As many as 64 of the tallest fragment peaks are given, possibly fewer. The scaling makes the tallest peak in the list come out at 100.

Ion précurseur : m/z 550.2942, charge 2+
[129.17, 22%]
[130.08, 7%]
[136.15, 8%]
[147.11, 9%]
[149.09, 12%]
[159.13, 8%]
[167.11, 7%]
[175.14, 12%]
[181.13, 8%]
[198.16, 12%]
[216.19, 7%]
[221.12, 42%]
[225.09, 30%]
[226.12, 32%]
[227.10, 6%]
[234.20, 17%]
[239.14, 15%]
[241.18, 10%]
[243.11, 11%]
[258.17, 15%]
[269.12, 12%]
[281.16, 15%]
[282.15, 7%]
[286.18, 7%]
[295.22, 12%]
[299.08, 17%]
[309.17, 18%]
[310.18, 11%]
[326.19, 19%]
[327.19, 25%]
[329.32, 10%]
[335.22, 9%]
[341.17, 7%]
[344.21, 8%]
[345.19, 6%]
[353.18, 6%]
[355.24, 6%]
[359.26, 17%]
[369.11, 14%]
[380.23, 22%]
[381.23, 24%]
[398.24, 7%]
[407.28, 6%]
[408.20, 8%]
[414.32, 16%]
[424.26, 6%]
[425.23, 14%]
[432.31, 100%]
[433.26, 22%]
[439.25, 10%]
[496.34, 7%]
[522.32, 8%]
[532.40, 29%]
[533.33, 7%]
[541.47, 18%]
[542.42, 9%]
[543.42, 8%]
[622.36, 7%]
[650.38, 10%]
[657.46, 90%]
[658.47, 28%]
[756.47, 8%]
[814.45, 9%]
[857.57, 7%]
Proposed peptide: QNTVPQPTSK
Assignment confidence: 0.99
Could also be: -
Molecular formula: C46H78N14O17 | Calculated mass: 1098.5669 Da | Mass error: +6.3 ppm | Bonds covered: 7 of 9 | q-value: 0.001 | Protein match: Transketolase (Tb08.11J15.550, Q57YL8) | Position in protein: 520-529 | Protein's organism: Trypanosoma brucei | Residues the ladder does not order: Q1-N2, P5-Q6
Matched peaks: {"y1-H2O": 129.17, "y1": 147.11, "y2-H2O": 216.19, "b2-H2O": 225.09, "b2-NH3": 226.12, "y2": 234.20, "b2": 243.11, "b3-H2O": 326.19, "b3-NH3": 327.19, "y6²⁺": 329.32, "y3": 335.22, "b3": 344.21, "y4-H2O": 414.32, "b4-H2O": 425.23, "y4": 432.31, "y4+i": 433.26, "b5-H2O": 522.32, "p-H2O²⁺": 541.47, "b6-H2O": 650.38, "y6": 657.46, "y6+i": 658.47, "y7": 756.47, "y8": 857.57}

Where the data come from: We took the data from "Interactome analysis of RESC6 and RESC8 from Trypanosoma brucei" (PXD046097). This one is from Trypanosoma brucei. The sample: strain: procyclic form 29-13; material: mitochondrial extract; extract: streptavidin pulldown of biotinylated proteins; genotype: RESC8-TurboID, RESC14 RNAi. Protease for the digest: trypsin. Recorded with HCD fragmentation (instrument: Orbitrap Fusion Lumos). Fragment masses are of low resolution, good to about 0.5 m/z.